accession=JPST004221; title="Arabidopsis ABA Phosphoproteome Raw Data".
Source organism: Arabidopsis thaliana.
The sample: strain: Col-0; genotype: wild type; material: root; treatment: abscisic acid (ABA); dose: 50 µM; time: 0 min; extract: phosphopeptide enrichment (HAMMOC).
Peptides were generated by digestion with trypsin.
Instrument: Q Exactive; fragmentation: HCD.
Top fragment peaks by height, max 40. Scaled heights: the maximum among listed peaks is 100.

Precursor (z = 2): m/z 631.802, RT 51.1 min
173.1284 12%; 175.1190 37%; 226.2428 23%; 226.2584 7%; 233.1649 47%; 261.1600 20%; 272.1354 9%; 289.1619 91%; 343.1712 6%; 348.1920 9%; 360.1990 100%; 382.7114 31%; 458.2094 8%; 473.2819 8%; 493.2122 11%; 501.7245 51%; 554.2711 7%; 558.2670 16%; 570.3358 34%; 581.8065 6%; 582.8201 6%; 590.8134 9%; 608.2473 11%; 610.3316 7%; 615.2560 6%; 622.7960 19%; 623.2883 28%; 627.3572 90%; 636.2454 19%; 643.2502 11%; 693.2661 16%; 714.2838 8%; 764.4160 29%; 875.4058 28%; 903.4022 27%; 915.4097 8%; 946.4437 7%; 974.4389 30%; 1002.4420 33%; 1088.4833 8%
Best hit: FLSC[Trioxidation]HGPLANR, probability 0.90
Bonds covered: 10 of 10
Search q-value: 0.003
Measured neutral mass: 1261.589 Da
Annotated peaks:
m/z 175.1190: y(1)
m/z 233.1649: a(2)
m/z 261.1600: b(2)
m/z 272.1354: y(2)-NH3
m/z 289.1619: y(2)
m/z 343.1712: y(3)-NH3
m/z 348.1920: b(3)
m/z 360.1990: y(3)
m/z 382.7114: y(7)^2+
m/z 458.2094: y(8)^2+
m/z 473.2819: y(4)
m/z 493.2122: y(9)-NH3^2+
m/z 501.7245: y(9)^2+
m/z 558.2670: y(10)^2+
m/z 570.3358: y(5)
m/z 608.2473: a(5)
m/z 610.3316: y(6)-NH3
m/z 622.7960: prec-H2O^2+
m/z 623.2883: prec-NH3^2+
m/z 627.3572: y(6)
m/z 636.2454: b(5)
m/z 693.2661: b(6)
m/z 764.4160: y(7)
m/z 875.4058: a(8)
m/z 903.4022: b(8)
m/z 915.4097: y(8)
m/z 946.4437: a(9)
m/z 974.4389: b(9)
m/z 1002.4420: y(9)
m/z 1088.4833: b(10)